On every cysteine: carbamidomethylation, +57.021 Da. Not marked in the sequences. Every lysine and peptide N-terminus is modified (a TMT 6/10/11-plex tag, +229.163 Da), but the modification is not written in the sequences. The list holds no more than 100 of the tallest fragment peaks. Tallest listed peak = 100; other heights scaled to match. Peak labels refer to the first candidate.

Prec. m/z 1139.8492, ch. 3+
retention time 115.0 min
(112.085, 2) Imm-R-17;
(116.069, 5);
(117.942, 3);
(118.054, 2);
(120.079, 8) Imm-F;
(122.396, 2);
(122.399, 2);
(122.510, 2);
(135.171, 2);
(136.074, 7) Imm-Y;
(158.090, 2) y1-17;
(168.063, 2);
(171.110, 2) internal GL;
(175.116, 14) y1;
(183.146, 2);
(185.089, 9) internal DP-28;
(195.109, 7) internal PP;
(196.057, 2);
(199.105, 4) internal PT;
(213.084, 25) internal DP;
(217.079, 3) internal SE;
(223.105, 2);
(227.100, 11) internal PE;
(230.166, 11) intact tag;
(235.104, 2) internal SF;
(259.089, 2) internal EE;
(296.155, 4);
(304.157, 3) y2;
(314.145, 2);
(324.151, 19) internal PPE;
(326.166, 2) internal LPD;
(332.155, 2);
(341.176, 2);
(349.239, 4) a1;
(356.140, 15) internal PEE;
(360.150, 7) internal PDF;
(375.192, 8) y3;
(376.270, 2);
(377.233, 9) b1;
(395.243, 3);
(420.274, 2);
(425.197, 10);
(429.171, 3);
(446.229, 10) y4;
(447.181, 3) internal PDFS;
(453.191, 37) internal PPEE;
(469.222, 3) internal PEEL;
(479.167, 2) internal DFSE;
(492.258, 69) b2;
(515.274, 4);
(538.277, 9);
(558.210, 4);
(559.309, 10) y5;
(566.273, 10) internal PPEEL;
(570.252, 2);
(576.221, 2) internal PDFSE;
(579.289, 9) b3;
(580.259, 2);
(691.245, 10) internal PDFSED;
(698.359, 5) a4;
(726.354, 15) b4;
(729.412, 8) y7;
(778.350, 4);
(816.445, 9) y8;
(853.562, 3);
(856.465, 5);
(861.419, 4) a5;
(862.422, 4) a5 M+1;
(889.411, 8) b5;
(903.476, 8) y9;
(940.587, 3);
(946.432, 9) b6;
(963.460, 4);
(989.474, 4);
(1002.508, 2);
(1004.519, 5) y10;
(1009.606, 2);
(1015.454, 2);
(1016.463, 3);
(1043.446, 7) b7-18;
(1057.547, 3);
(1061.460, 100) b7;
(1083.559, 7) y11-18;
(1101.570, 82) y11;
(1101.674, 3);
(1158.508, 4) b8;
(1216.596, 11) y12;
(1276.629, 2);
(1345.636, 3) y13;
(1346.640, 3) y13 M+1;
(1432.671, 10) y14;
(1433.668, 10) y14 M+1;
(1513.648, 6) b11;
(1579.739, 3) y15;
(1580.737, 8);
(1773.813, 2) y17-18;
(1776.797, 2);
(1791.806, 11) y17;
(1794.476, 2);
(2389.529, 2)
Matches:
1. FN[Deamidated]SFYGDPPEELPDFSEDPTSSGLLAAER 99%
Modified residues: deamidation on N2 | Chemical formula: C150[13C]4H222N33[15N]O54 | Calculated monoisotopic mass: 3416.5775 Da | Mass error: -15.1 ppm | Share of listed intensity explained: 84% | Protein: Peripheral plasma membrane protein CASK (Cask, O70589) | Protein positions: 317-345 | Observed mass: 3416.526 Da | Order not shown by the fragments: P9-E11, P13-D14, G23-L24

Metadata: The sample is from Mus musculus. Sample details: run type: fraction series; material: striatum; mixed conditions: vehicle + L-dopa and sitagliptin + L-dopa; fraction: fraction 07. Proteolysis was carried out with trypsin. Fragment spectra were generated by HCD and measured on Orbitrap Exploris 240.